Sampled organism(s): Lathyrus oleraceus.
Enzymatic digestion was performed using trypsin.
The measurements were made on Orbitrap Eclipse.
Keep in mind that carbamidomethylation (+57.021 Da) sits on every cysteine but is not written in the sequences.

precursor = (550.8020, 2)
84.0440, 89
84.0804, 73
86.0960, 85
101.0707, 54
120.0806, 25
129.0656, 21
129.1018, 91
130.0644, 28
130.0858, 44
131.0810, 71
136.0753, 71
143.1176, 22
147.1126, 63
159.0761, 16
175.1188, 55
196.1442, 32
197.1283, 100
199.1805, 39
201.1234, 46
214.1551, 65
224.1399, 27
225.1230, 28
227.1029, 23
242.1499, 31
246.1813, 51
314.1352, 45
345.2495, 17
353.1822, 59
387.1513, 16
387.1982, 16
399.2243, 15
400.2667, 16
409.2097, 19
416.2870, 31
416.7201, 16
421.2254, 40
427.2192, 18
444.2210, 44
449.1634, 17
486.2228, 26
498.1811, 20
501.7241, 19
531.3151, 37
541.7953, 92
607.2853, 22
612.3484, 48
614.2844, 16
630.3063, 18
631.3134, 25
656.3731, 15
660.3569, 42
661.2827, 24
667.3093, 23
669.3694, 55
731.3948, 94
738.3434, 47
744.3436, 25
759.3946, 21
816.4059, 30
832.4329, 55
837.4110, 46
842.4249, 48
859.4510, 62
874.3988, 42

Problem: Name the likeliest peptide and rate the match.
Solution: QLQAEDAVVK
Assignment confidence: 0.99

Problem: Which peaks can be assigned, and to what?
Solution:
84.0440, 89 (Imm-E-H2O)
84.0804, 73 (Imm-K-NH3)
86.0960, 85 (Imm-L/I)
101.0707, 54 (a1)
120.0806, 25 (?)
129.0656, 21 (?)
129.1018, 91 (y1-H2O)
130.0644, 28 (?)
130.0858, 44 (y1-NH3)
131.0810, 71 (?)
136.0753, 71 (?)
143.1176, 22 (?)
147.1126, 63 (y1)
159.0761, 16 (?)
175.1188, 55 (?)
196.1442, 32 (?)
197.1283, 100 (?)
199.1805, 39 (?)
201.1234, 46 (?)
214.1551, 65 (a2)
224.1399, 27 (b2-H2O)
225.1230, 28 (b2-NH3)
227.1029, 23 (?)
242.1499, 31 (b2)
246.1813, 51 (y2)
314.1352, 45 (?)
345.2495, 17 (y3)
353.1822, 59 (b3-NH3)
387.1513, 16 (internal-AEDA)
387.1982, 16 (?)
399.2243, 15 (?)
400.2667, 16 (?)
409.2097, 19 (?)
416.2870, 31 (y4)
416.7201, 16 (?)
421.2254, 40 (y8-H2O 2+)
427.2192, 18 (?)
444.2210, 44 (?)
449.1634, 17 (?)
486.2228, 26 (?)
498.1811, 20 (?)
501.7241, 19 (?)
531.3151, 37 (y5)
541.7953, 92 (precursor-H2O 2+)
607.2853, 22 (?)
612.3484, 48 (?)
614.2844, 16 (?)
630.3063, 18 (?)
631.3134, 25 (?)
656.3731, 15 (?)
660.3569, 42 (y6)
661.2827, 24 (?)
667.3093, 23 (b6-H2O)
669.3694, 55 (?)
731.3948, 94 (y7)
738.3434, 47 (b7-H2O)
744.3436, 25 (?)
759.3946, 21 (?)
816.4059, 30 (?)
832.4329, 55 (?)
837.4110, 46 (b8-H2O)
842.4249, 48 (y8-NH3)
859.4510, 62 (y8)
874.3988, 42 (?)

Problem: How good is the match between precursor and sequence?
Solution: By calculation the m/z is 550.8009, which means an error of +1.9 ppm.

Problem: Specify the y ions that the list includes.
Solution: y1, y2, y3, y4, y5, y6, y7 and y8.

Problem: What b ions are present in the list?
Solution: b2.